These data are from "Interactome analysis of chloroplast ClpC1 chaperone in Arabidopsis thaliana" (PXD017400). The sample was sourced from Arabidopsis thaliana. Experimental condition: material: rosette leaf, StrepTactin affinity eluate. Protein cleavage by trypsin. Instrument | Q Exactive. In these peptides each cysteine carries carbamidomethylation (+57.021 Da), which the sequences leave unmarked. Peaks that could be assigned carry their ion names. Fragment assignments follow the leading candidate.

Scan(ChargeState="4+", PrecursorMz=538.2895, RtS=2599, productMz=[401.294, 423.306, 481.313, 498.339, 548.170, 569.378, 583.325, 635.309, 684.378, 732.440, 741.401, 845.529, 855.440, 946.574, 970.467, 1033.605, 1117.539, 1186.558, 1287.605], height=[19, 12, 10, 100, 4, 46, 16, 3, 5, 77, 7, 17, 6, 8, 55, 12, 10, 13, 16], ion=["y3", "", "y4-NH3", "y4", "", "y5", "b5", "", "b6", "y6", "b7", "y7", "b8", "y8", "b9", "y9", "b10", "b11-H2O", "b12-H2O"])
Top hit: VPIICTGNDFSTLYAPLIR (confidence 98%)
Mass error: +2.2 ppm
Bond coverage: 12 of 18
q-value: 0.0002
Observed mass: 2149.129 Da
Order not fixed by the main ion series: V1-C5, L17-R19